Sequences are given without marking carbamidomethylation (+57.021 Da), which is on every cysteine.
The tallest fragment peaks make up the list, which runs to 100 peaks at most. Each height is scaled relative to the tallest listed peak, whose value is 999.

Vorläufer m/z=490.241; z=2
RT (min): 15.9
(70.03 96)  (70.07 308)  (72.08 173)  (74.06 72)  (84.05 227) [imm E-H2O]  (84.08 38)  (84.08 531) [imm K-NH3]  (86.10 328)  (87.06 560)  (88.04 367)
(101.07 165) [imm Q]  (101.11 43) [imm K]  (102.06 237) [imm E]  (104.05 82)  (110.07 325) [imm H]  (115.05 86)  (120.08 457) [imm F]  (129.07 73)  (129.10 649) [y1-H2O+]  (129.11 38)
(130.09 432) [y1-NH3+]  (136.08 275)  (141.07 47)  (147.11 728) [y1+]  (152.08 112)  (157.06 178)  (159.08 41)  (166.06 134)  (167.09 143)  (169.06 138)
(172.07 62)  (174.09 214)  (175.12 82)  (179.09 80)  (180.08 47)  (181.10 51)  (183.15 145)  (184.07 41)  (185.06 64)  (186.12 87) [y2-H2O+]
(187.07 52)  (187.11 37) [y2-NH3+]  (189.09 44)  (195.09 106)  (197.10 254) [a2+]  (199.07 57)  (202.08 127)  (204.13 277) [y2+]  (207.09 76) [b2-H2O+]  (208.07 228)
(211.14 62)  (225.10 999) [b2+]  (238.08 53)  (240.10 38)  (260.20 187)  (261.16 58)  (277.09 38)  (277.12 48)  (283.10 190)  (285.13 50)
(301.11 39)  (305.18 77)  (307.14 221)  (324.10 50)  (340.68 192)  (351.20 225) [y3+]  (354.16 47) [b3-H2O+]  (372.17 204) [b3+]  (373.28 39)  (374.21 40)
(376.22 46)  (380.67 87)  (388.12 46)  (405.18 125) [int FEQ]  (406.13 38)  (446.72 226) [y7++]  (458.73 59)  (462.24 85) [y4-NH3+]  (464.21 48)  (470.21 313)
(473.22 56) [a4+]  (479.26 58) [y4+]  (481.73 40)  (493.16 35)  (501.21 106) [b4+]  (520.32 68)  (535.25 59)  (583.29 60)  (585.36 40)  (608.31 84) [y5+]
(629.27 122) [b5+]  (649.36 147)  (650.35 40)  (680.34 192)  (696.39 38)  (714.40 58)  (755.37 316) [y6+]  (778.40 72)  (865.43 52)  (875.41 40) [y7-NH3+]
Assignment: SHFEQFGK
How sure: fairly confident
Modified residues: none | Formula: C45H62N12O13 | Calculated mass: 978.4559 Da | Share of listed intensity explained: 49% | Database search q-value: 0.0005 | Observed mass: 978.467 Da
Likely also present: NSEEM[+15.9949]IIK, charge 2, m/z 490.24; its peaks: 202.08 -> b2+ | 260.20 -> y2+ | 373.28 -> y3+ | 520.32 -> y4+ | 649.36 -> y5+ | 778.40 -> y6+ | 865.43 -> y7+

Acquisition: Digestion of the proteins employed trypsin. Note that fragmentation was by HCD.